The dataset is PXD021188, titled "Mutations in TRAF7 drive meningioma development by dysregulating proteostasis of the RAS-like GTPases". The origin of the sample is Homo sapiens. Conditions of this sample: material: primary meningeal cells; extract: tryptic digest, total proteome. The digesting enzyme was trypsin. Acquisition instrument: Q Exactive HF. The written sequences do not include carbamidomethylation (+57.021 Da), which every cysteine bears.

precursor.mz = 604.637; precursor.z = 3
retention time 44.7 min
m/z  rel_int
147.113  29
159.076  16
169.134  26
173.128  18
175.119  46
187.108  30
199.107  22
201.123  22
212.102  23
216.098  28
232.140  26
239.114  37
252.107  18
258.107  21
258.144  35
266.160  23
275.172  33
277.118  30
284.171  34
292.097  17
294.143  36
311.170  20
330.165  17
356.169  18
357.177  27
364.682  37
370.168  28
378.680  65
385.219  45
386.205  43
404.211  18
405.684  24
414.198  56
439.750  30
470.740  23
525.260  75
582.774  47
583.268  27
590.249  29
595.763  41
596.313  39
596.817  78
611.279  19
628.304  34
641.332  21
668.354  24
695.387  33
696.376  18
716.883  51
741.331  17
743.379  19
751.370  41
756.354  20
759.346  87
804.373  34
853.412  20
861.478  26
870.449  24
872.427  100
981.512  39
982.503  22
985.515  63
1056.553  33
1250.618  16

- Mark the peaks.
  y1: 147.113
y2: 284.171
y3: 385.219
y5: 628.304
y6: 759.346
y7: 872.427
y8: 985.515
y9: 1056.553
y11: 1250.618
y13++: 751.370
b2: 212.102
b3: 311.170
b7: 756.354
b7++: 378.680
b8++: 414.198
b9++: 470.740
y2-H2O: 266.160
y5-NH3: 611.279
y6-H2O: 741.331
b3-NH3: 294.143
b7-NH3++: 370.168
b8-NH3++: 405.684

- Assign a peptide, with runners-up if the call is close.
  NPVHNGHALLMQDTHK - 0.99

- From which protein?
  Bifunctional 3'-phosphoadenosine 5'-phosphosulfate synthase 1 (PAPSS1, O43252), residues 422 to 437.

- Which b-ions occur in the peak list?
  b2, b3, b7, b8 and b9.

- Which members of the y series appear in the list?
  y1, y2, y3, y5, y6, y7, y8, y9, y11 and y13.